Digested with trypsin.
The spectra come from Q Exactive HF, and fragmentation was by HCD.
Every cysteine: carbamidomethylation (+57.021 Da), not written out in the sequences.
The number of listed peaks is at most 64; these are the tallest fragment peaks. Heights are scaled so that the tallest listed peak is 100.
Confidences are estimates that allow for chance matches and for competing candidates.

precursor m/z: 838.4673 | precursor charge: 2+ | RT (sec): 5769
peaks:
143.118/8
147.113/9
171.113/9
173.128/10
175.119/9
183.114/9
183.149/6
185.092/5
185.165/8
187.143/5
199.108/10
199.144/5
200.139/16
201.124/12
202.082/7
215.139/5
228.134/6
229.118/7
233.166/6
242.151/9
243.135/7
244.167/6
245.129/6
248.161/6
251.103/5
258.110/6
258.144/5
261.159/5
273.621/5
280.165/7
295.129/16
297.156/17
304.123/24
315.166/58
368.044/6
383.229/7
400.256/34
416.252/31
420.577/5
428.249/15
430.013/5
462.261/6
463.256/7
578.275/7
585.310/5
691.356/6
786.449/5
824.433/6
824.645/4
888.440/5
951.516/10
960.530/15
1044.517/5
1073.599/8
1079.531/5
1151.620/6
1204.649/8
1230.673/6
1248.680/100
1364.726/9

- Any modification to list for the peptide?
  The answer is no.

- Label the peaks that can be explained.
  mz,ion
147.113,y1
463.256,y5
578.275,y6
691.356,y7
951.516,y9
1151.620,y11
1248.680,y12
201.124,b2
315.166,b3
428.249,b4
1230.673,y12-18
183.114,b2-18
297.156,b3-18
173.128,a2
400.256,a4
185.092,PS internal
200.139,NI-28 internal
202.082,SN internal
228.134,NI internal
229.118,LD internal
233.166,IF-28 internal
261.159,IF internal

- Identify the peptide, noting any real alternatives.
  ISNIPSLIFLDATSGK
Conf.: 99%

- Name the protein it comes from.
  Nucleoredoxin (NXN, A6QLU8), residues 129 to 144.

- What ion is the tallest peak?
  Ion: y12. m/z: 1248.680. Corresponds to the last 12 residues (PSLIFLDATSGK), charge 1+.

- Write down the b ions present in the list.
  b2, b3 and b4.